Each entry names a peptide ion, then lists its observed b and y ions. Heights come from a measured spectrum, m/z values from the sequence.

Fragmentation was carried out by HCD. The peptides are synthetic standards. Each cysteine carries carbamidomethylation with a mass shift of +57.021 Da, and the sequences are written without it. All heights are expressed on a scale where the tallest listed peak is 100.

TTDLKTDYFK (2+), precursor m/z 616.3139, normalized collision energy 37
147.113;100.00 <y1>
203.103;47.07 <b2>
294.181;71.39 <y2>
318.130;88.72 <b3>
401.211;8.17 <y6^2>
431.214;8.15 <b4>
457.245;59.38 <y3>
457.753;17.04 <y7^2>
515.266;8.68 <y8^2>
559.309;4.98 <b5>
565.790;16.92 <y9^2>
572.271;29.00 <y4>
660.356;5.69 <b6>
673.319;94.97 <y5>
775.383;28.69 <b7>
801.414;75.98 <y6>
914.498;37.67 <y7>
938.447;11.72 <b8>
1029.525;49.32 <y8>
1130.573;4.69 <y9>

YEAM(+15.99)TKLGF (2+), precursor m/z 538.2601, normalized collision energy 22
166.086;10.21 <y1>
223.108;12.26 <y2>
293.113;69.04 <b2>
336.192;3.67 <y3>
356.689;0.56 <y6^2>
364.150;11.24 <b3>
392.207;19.96 <y7^2>
427.210;1.46 <b7^2>
455.721;2.96 <b8^2>
456.728;4.72 <y8^2>
464.287;4.84 <y4>
511.186;6.85 <b4>
565.334;14.29 <y5>
612.233;1.96 <b5>
712.370;15.19 <y6>
740.328;4.29 <b6>
783.407;100.00 <y7>
853.412;9.90 <b7>
910.434;7.79 <b8>
912.450;11.63 <y8>

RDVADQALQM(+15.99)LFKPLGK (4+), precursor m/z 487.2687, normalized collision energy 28
147.113;6.67 <y1>
204.134;14.62 <y2>
207.639;1.53 <y4^2>
221.624;6.28 <b4^2>
272.135;14.67 <b2>
279.138;9.97 <b5^2>
317.218;3.59 <y3>
343.167;11.00 <b6^2>
345.221;2.26 <y6^2>
371.204;78.76 <b3>
378.685;6.56 <b7^2>
397.570;7.84 <y10^3>
401.763;1.46 <y7^2>
414.271;40.06 <y4>
421.249;3.50 <y11^3>
442.241;89.40 <b4>
475.281;19.45 <y8^2>
502.278;2.55 <y13^3>
539.310;53.42 <y9^2>
542.366;14.38 <y5>
557.268;84.28 <b5>
595.852;100.00 <y10^2>
631.370;80.66 <y11^2>
685.326;53.17 <b6>
689.434;16.87 <y6>
695.400;9.44 <y12^2>
752.913;3.70 <y13^2>
756.363;28.59 <b7>
802.519;15.21 <y7>
949.554;16.58 <y8>
1077.613;3.18 <y9>

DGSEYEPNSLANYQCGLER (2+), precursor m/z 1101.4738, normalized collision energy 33
173.056;3.28 <b2>
175.119;12.57 <y1>
260.088;10.65 <b3>
304.162;9.14 <y2>
389.130;19.34 <b4>
417.246;3.62 <y3>
474.267;16.49 <y4>
552.194;11.54 <b5>
612.296;0.66 <y10^2>
634.298;26.32 <y5>
681.236;10.27 <b6>
761.359;33.54 <y13^2>
762.356;29.81 <y6>
778.289;0.67 <b7>
892.332;0.70 <b8>
925.420;29.91 <y7>
979.364;1.79 <b9>
1039.463;46.66 <y8>
1092.448;2.79 <b10>
1110.500;68.60 <y9>
1163.485;1.76 <b11>
1223.584;20.79 <y10>
1310.616;20.24 <y11>
1424.659;7.14 <y12>
1521.711;100.00 <y13>
1650.754;8.62 <y14>
1813.817;1.44 <y15>

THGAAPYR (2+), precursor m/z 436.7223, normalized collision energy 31
175.119;9.81 <y1>
239.114;41.67 <b2>
296.135;5.15 <b3>
386.198;43.77 <y7^2>
435.235;6.05 <y3>
438.210;2.13 <b5>
506.272;8.58 <y4>
577.309;7.90 <y5>
634.331;100.00 <y6>

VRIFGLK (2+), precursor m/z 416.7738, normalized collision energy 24
147.113;63.67 <y1>
256.177;4.56 <b2>
260.197;6.16 <y2>
287.179;2.08 <b5^2>
317.218;7.58 <y3>
367.240;2.43 <y6^2>
369.261;2.58 <b3>
464.287;3.38 <y4>
516.329;7.62 <b4>
573.351;42.33 <b5>
577.371;7.83 <y5>
686.435;100.00 <b6>
733.472;1.13 <y6>

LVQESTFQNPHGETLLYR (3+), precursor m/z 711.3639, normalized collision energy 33
175.119;47.92 <y1>
213.160;54.64 <b2>
338.182;17.08 <y2>
341.218;30.64 <b3>
451.266;14.01 <y3>
470.261;9.90 <b4>
494.764;54.35 <y8^2>
543.291;33.25 <y9^2>
564.350;4.83 <y4>
600.312;12.14 <y10^2>
641.315;6.30 <b11^2>
664.341;21.33 <y11^2>
665.398;20.39 <y5>
669.826;8.94 <b12^2>
737.875;40.11 <y12^2>
788.399;28.17 <y13^2>
794.441;11.30 <y6>
831.915;45.73 <y14^2>
851.462;71.83 <y7>
896.437;29.81 <y15^2>
960.466;18.43 <y16^2>
988.521;27.69 <y8>
1085.574;100.00 <y9>
1199.617;26.27 <y10>
1327.675;11.76 <y11>

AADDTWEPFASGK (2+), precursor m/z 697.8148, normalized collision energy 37
143.081;28.52 <b2>
147.113;6.21 <y1>
204.134;12.56 <y2>
258.108;11.95 <b3>
291.166;32.84 <y3>
303.666;0.66 <y6^2>
362.203;28.54 <y4>
373.135;5.20 <b4>
461.227;0.66 <y8^2>
474.183;5.73 <b5>
509.272;9.72 <y5>
606.325;100.00 <y6>
660.262;0.67 <b6>
735.367;14.32 <y7>
789.305;0.46 <b7>
921.446;10.68 <y8>
1022.494;4.10 <y9>
1137.521;2.20 <y10>
1252.548;1.91 <y11>
1323.585;0.27 <y12>

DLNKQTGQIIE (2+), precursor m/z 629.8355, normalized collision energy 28
148.060;34.62 <y1>
229.118;50.98 <b2>
261.145;100.00 <y2>
343.161;7.04 <b3>
350.685;0.82 <b6^2>
374.229;7.59 <y3>
379.196;5.58 <b7^2>
443.225;48.66 <b8^2>
471.256;5.89 <b4>
499.767;23.89 <b9^2>
502.287;1.04 <y4>
556.309;3.12 <b10^2>
559.309;1.28 <y5>
572.322;0.78 <y10^2>
599.315;12.59 <b5>
660.356;1.17 <y6>
700.362;13.40 <b6>
757.384;9.66 <b7>
788.415;1.47 <y7>
885.442;88.92 <b8>
916.510;5.68 <y8>
998.527;71.78 <b9>
1030.553;5.92 <y9>
1111.611;3.75 <b10>